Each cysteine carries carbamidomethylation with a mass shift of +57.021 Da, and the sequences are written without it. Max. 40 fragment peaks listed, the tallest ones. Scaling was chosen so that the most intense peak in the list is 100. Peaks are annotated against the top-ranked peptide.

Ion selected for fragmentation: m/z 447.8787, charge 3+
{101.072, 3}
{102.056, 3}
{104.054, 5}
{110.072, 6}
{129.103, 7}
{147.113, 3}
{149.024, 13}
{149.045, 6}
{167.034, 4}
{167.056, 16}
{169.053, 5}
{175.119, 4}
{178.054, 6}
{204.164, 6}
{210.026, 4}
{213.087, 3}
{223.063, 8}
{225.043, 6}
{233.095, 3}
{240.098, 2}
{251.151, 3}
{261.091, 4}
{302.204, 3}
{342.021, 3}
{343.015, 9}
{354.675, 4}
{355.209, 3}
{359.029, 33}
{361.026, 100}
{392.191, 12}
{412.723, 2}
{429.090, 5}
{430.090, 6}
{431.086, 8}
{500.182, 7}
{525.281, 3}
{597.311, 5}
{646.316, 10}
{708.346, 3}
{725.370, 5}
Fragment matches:
147.113,y1 +K
355.209,y3 +HA
597.311,y5 +NQ
725.370,y6 +Q
412.723,y7(2+) +V
129.103,y1-18
708.346,y6-17
354.675,y6-17(2+)
240.098,b2-18
500.182,b4-18
101.072,a1
102.056,E immonium
104.054,M immonium
110.072,H immonium
Top hit: QEMEVQNQHAK
Estimated probability: 90%
Mods: none
Elemental formula: C54H88N18O20S
Calculated monoisotopic mass: 1340.6143 Da
Error: -0.0 ppm
Backbone bonds with an ion: 5 of 10
From protein: Nibrin (NBN, O60934)
Position in protein: 725-735
Taxon: Homo sapiens
Neutral mass: 1340.614 Da
Order not fixed by the main ion series: Q1-E4, N7-Q8, H9-A10

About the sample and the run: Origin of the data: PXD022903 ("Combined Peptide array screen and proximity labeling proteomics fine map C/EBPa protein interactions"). Organism: Homo sapiens. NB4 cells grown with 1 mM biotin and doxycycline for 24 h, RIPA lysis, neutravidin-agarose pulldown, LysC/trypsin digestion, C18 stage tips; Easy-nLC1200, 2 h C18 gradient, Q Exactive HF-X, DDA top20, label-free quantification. The sample: strain: NB4; material: cells; extract: neutravidin pulldown of biotinylated proteins; method: BioID, label-free DDA, Q Exactive HF-X. Peptides were generated by digestion with trypsin. Fragment ions were generated by HCD.